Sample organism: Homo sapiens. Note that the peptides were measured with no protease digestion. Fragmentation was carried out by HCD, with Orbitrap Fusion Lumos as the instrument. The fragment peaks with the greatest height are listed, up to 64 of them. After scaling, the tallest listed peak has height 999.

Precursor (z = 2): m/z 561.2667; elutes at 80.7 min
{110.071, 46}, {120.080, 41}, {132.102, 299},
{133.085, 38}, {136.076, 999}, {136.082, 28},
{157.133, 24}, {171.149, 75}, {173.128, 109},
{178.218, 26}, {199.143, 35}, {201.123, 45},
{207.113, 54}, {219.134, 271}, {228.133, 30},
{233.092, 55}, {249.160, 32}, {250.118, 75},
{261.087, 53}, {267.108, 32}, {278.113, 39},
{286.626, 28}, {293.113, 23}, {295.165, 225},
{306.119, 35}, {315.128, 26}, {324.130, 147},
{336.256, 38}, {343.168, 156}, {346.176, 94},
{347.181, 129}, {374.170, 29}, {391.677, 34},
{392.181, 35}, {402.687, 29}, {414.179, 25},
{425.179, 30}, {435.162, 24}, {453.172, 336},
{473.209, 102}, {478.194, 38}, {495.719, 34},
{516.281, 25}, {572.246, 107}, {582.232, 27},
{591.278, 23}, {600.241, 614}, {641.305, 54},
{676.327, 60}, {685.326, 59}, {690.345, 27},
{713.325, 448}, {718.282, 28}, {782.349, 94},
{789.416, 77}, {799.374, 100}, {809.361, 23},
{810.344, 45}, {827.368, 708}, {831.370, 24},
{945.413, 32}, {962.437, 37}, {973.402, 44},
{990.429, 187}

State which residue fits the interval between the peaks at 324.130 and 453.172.
The difference is 129.042, which corresponds to glutamate (E), residue mass 129.043.

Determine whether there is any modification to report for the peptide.
The answer is no.

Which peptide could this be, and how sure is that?
DAHEFLNYL (0.99)

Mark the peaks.
- imm H, 110.07
- imm F, 120.08
- y1, 132.10
- imm Y, 136.08
- internal LN, 228.13
- internal NY-CO, 250.12
- internal HE, 267.11
- internal NY, 278.11
- y2, 295.17
- b3-H2O, 306.12
- b3, 324.13
- y3-NH3, 392.18
- internal HEF, 414.18
- a4, 425.18
- b4-H2O, 435.16
- b4, 453.17
- b8(2+), 495.72
- a5, 572.25
- b5-H2O, 582.23
- b5, 600.24
- a6, 685.33
- b6, 713.33
- a7, 799.37
- b7-H2O, 809.36
- b7-NH3, 810.34
- b7, 827.37
- a8, 962.44
- b8-NH3, 973.40
- b8, 990.43

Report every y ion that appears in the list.
y1 and y2.

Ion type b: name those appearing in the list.
b3, b4, b5, b6, b7 and b8.

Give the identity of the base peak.
m/z 136.076 is assigned as imm Y, that is, the immonium ion of tyrosine.